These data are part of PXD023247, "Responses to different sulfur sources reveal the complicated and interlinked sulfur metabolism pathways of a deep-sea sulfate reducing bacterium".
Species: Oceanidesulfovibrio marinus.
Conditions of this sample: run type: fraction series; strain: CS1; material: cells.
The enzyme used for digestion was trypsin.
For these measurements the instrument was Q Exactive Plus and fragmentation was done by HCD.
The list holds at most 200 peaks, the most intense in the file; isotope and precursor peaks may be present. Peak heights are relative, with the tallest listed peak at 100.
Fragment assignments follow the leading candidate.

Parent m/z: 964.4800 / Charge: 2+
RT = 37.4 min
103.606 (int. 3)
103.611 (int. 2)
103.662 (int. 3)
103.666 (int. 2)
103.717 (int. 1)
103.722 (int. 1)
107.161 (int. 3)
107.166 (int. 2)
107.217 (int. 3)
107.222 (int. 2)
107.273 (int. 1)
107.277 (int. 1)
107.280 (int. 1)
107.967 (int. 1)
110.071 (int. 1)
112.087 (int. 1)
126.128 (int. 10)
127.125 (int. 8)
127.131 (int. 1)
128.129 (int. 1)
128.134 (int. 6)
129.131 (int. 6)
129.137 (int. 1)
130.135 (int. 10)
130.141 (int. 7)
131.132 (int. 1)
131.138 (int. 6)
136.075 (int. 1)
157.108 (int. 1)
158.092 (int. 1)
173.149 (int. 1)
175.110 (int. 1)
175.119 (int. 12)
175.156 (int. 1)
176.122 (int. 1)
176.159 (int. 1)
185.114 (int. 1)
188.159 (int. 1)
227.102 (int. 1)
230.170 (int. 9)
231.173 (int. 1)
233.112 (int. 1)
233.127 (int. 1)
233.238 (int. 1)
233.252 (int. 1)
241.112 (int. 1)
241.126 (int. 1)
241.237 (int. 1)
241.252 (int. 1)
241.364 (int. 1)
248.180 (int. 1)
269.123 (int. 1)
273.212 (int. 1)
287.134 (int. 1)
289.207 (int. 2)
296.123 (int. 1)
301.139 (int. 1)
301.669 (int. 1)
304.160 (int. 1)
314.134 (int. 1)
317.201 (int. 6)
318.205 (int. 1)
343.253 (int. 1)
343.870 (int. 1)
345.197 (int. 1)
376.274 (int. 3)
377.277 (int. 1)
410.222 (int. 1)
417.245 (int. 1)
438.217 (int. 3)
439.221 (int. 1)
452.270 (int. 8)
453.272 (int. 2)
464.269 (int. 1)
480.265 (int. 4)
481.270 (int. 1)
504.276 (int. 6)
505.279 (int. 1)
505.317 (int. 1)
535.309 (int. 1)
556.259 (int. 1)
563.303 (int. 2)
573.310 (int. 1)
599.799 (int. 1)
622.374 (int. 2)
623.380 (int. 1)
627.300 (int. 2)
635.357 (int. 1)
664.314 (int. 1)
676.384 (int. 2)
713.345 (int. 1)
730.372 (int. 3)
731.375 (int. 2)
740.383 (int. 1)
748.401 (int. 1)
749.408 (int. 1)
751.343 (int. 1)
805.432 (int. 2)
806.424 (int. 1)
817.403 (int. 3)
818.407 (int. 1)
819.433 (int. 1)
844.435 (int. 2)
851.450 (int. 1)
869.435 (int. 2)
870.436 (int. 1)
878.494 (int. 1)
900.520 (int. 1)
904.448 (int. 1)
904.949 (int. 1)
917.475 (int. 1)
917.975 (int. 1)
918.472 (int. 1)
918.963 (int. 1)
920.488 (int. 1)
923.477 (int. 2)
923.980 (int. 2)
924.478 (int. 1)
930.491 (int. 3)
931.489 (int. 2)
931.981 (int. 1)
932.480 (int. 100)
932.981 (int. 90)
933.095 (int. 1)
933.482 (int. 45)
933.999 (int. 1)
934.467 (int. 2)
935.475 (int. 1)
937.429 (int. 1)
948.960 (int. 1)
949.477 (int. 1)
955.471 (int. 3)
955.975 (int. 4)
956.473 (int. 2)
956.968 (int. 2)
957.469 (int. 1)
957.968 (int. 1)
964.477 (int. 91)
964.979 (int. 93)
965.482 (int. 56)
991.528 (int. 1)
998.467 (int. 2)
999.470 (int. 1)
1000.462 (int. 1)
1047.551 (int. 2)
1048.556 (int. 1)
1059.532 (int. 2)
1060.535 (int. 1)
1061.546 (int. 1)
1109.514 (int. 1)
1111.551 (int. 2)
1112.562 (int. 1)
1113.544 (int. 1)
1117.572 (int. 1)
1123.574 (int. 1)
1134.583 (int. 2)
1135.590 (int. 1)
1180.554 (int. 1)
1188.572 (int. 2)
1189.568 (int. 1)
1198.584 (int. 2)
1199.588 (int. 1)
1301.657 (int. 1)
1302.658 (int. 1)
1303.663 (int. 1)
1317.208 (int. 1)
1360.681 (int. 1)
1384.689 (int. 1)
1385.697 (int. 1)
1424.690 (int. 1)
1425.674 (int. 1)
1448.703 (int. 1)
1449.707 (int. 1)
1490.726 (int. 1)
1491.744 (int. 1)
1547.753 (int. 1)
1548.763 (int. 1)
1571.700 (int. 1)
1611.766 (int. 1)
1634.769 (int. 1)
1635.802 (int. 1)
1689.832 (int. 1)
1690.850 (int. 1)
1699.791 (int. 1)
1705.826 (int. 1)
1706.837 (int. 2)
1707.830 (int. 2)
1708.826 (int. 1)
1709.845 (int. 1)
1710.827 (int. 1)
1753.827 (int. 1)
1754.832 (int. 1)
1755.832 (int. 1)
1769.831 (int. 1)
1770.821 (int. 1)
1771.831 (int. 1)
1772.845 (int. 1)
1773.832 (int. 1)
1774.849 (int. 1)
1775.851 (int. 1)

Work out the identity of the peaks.
112.087 = imm R-NH3, 126.128 = reporter, 127.125 = reporter, 127.131 = reporter, 128.129 = reporter, 128.134 = reporter, 129.131 = reporter, 129.137 = reporter, 130.135 = reporter, 130.141 = reporter, 131.132 = reporter, 131.138 = reporter, 136.075 = imm Y, 157.108 = y1-H2O, 158.092 = y1-NH3, 175.119 = y1, 176.122 = y1 isotope, 230.170 = whole tag, 231.173 = whole tag isotope, 287.134 = y2-NH3, 289.207 = a1, 296.123 = SPE-H2O internal, 304.160 = y2, 314.134 = SPE internal, 317.201 = b1, 318.205 = b1 isotope, 417.245 = y3, 452.270 = a2, 453.272 = a2 isotope, 480.265 = b2, 481.270 = b2 isotope, 504.276 = y4, 505.279 = y4 isotope, 556.259 = PESIE internal, 563.303 = b3-CH4SO, 627.300 = b3, 676.384 = b4-CH4SO, 713.345 = y6-NH3, 730.372 = y6, 731.375 = y6 isotope, 740.383 = b4, 805.432 = b5-CH4SO, 817.403 = y7, 818.407 = y7 isotope, 930.491 = y8, 931.489 = y8 isotope, 932.480 = precursor-CH4SO++, 932.981 = precursor-CH4SO++ isotope, 933.482 = precursor-CH4SO++ 2nd isotope, 934.467 = b6-CH4SO, 935.475 = b6-CH4SO isotope, 955.471 = precursor-H2O++, 955.975 = precursor-H2O++ isotope, 956.473 = precursor-H2O++ 2nd isotope, 956.968 = precursor-H2O++ 3rd isotope, 964.477 = precursor++, 964.979 = precursor++ isotope, 965.482 = precursor++ 2nd isotope, 998.467 = b6, 999.470 = b6 isotope, 1047.551 = b7-CH4SO, 1048.556 = b7-CH4SO isotope, 1059.532 = y9, 1060.535 = y9 isotope, 1061.546 = y9 2nd isotope, 1111.551 = b7, 1112.562 = b7 isotope, 1134.583 = b8-CH4SO, 1135.590 = b8-CH4SO isotope, 1188.572 = y10, 1189.568 = y10 isotope, 1198.584 = b8, 1199.588 = b8 isotope, 1301.657 = y11, 1302.658 = y11 isotope, 1303.663 = y11 2nd isotope, 1360.681 = b10-CH4SO, 1384.689 = y12-CH4SO, 1385.697 = y12-CH4SO isotope, 1424.690 = b10, 1448.703 = y12, 1449.707 = y12 isotope, 1547.753 = y13-CH4SO, 1548.763 = y13-CH4SO isotope, 1611.766 = y13, 1689.832 = b13-CH4SO, 1690.850 = b13-CH4SO isotope, 1753.827 = b13, 1754.832 = b13 isotope, 1755.832 = b13 2nd isotope

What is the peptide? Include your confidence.
(+229.16)-SYM(+15.99)IEELSPESIER 99%

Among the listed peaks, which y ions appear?
y1, y2, y3, y4, y6, y7, y8, y9, y10, y11, y12 and y13.

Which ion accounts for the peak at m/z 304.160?
Peak at m/z 304.160, assigned y2: the last 2 residues (ER), charge 1+.